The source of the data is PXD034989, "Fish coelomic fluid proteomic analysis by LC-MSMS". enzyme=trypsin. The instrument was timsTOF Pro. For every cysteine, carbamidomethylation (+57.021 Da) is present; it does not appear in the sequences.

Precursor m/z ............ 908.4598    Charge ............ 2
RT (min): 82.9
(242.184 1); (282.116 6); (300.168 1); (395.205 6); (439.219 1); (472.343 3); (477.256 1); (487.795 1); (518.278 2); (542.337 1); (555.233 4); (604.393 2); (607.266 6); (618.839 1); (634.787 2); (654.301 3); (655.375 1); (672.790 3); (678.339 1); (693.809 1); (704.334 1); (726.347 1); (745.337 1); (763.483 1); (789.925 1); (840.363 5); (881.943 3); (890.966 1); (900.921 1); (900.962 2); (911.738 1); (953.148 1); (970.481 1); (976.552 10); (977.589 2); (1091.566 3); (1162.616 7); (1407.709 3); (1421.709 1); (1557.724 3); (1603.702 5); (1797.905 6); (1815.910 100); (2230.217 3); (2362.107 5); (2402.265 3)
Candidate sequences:
- SHGICVADPFEMIVLK (99%)
Monoisotopic mass: 1814.9059 Da | Error: -0.5 ppm | Bonds covered: 8 of 15 | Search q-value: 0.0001 | Source protein: Complement C3 (A0A674B3H0) | Protein positions: 926-941 | Stretches of unproven order: S1-G3, P9-E11, I13-K16
Assignments: 242.184 = y2-H2O+ | 282.116 = b3+ | 395.205 = b4+ | 472.343 = y4+ | 555.233 = b5+ | 607.266 = b11++ | 654.301 = b6+ | 672.790 = b12++ | 840.363 = b8+ | 976.552 = y8+ | 1091.566 = y9+ | 1162.616 = y10+ | 1421.709 = y12+ | 1815.910 = precursor+